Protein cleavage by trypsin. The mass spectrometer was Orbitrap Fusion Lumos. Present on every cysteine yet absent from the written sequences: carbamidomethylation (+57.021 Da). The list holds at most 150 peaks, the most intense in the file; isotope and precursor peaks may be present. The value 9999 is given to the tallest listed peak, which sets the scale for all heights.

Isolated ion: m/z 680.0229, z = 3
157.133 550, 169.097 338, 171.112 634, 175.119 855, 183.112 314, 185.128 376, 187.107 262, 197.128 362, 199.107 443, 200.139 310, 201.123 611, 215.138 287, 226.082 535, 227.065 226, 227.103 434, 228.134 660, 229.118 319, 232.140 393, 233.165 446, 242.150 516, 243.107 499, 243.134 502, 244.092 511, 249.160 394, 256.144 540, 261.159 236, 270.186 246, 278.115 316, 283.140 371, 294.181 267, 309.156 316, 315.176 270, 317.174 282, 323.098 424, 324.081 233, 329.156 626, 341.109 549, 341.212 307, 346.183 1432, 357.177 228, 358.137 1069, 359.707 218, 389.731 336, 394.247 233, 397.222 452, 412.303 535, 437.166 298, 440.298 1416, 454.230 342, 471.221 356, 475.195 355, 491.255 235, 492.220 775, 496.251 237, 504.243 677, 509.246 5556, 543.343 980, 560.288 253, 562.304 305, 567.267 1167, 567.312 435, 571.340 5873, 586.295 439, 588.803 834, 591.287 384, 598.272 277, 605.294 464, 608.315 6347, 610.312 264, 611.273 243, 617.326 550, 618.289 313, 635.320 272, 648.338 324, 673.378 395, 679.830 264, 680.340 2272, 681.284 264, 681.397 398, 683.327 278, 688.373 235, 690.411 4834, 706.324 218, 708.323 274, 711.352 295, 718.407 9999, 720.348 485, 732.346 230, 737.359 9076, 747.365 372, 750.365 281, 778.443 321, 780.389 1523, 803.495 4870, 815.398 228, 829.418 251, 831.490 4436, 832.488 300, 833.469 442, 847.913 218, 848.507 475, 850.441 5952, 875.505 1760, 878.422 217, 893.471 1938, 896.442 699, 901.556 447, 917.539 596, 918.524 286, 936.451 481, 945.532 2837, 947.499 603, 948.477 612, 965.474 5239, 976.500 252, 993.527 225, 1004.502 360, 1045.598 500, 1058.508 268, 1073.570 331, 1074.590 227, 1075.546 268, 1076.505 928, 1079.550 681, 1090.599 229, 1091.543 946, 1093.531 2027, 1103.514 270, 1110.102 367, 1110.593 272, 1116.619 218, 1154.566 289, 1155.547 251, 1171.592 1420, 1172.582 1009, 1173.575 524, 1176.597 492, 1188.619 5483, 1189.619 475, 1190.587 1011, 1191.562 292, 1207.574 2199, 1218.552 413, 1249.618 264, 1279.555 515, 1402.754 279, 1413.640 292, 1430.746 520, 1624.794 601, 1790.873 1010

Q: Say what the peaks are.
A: 175.119 is y1, 232.140 is y2, 346.183 is y3, 509.246 is y4, 608.315 is y5, 737.359 is y6, 850.441 is y7, 965.474 is y8, 1093.531 is y9, 1207.574 is y10, 440.298 is b4, 571.340 is b5, 718.407 is b6, 359.707 is b6++, 831.490 is b7, 945.532 is b8, 1188.619 is b10, 1430.746 is b12, 329.156 is y3-NH3, 492.220 is y4-NH3, 591.287 is y5-NH3, 1076.505 is y9-NH3, 847.913 is y14-NH3++, 1171.592 is b10-NH3, 586.295 is b10-NH3++, 412.303 is a4, 543.343 is a5, 690.411 is a6, 803.495 is a7, 917.539 is a8, 1402.754 is a12, 171.112 is int(LG), 200.139 is int(IN-CO), 201.123 is int(DL-CO), 215.138 is int(LE-CO), 228.134 is int(IN), 229.118 is int(DL), 233.165 is int(FI-CO), 243.107 is int(NQ), 243.134 is int(LE), 244.092 is int(QD), 261.159 is int(FI), 278.115 is int(YN), 357.177 is int(QDL), 358.137 is int(NQD), 471.221 is int(INQD), 832.488 is b7 M+1, 1189.619 is b10 M+1

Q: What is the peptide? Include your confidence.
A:
  RLGIMFINQDLEVYNGR (99%)

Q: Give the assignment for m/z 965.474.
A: You are looking at y8 at m/z 965.474, which corresponds to the last 8 residues (DLEVYNGR), charge 1+.

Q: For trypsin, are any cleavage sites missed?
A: Yes: after R1 (1 in all).